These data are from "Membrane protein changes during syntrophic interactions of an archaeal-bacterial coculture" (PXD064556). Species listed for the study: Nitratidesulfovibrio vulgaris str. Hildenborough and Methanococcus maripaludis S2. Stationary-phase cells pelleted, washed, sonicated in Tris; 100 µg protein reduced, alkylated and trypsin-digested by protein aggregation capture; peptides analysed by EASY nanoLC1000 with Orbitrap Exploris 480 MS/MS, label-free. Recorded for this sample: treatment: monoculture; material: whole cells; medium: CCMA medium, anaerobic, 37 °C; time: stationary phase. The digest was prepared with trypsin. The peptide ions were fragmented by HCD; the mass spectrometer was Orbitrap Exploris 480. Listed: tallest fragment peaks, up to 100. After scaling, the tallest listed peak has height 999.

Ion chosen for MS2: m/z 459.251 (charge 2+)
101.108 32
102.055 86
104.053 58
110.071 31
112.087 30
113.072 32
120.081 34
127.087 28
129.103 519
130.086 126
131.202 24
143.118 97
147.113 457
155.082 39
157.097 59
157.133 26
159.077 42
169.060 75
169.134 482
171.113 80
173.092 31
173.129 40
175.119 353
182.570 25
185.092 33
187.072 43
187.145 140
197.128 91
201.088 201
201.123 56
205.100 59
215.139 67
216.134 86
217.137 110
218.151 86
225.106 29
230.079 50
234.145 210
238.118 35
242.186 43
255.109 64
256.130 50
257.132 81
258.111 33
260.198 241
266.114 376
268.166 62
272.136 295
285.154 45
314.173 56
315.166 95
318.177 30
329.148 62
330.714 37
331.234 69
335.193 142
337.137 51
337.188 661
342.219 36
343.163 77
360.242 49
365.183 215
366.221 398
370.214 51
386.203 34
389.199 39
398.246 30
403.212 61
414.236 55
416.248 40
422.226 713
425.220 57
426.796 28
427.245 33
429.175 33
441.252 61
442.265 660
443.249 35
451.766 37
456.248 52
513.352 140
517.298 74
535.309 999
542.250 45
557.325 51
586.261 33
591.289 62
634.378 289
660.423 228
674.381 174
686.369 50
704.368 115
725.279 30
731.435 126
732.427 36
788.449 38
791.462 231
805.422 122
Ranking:
  EGPVLSTSK (0.99)
Modifications: none | Chemical formula: C39H68N10O15 | Calculated monoisotopic mass: 916.4866 Da | Matched intensity: 42% | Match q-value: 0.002 | Termini: one end was not made by the enzyme | Order not shown by the fragments: none
Fragment matches:
101.108: Imm-K
102.055: a1
129.103: y1-H2O
130.086: y1-NH3
147.113: y1
159.077: a2
169.060: b2-H2O
187.072: b2
216.134: y2-H2O
234.145: y2
256.130: a3
266.114: b3-H2O
335.193: y3
365.183: b4-H2O
366.221: y7(2+)
422.226: y4
517.298: y5-H2O
535.309: y5
634.378: y6
731.435: y7
788.449: y8